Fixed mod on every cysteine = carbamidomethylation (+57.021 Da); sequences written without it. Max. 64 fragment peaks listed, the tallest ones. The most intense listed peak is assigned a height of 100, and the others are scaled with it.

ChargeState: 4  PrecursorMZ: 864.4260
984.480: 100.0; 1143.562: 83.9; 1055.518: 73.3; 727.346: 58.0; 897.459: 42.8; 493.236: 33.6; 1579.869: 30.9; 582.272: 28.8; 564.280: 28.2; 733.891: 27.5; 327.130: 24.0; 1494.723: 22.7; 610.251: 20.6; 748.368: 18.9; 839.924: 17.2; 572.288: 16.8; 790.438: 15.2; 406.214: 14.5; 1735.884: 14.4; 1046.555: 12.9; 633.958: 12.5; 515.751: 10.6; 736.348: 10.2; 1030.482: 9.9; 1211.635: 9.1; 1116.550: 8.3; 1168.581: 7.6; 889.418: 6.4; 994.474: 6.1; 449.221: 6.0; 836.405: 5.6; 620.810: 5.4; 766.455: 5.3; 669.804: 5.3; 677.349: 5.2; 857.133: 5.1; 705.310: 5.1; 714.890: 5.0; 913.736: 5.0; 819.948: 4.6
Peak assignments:
406.214 y3
493.236 y4
564.280 y5
727.346 y6
897.459 y8
449.221 y8(2+)
984.480 y9
1055.518 y10
1168.581 y11
1494.723 y14
889.418 y17(2+)
582.272 b5
736.348 b7
669.804 b12(2+)
1030.482 b10-H3PO4
515.751 b10-H3PO4(2+)
1143.562 b11-H3PO4
572.288 b11-H3PO4(2+)
620.810 b12-H3PO4(2+)
677.349 b13-H3PO4(2+)
733.891 b14-H3PO4(2+)
1579.869 b15-H3PO4
790.438 b15-H3PO4(2+)
839.924 prec-H3PO4(4+)
327.130 int(PND)
Best candidate: MHLAEPGPQS(+79.97)LPLLLGPEPNDLASGLYASVCK (confident, 99%)
PTMs: phosphorylation on S10
Explained intensity: 83%
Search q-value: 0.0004
Protein match: Docking protein 3 (DOK3, Q7L591)
Neutral mass: 3453.675 Da

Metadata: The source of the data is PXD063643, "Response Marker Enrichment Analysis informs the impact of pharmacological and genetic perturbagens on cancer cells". The sample was prepared from Homo sapiens. This study builds and validates an enrichment method, Response Marker Enrichment Analysis, for inferring the effects of drugs on cancer cells from proteomics data. In this phosphoproteomics set, three acute myeloid leukaemia cell lines (P31/FUJ, MV4-11, HL-60) were treated with cytarabine for 2, 6 or 24 hours or left as controls, in triplicate, to build compound activity marker signatures. Digest: trypsin. Instrument | Q Exactive.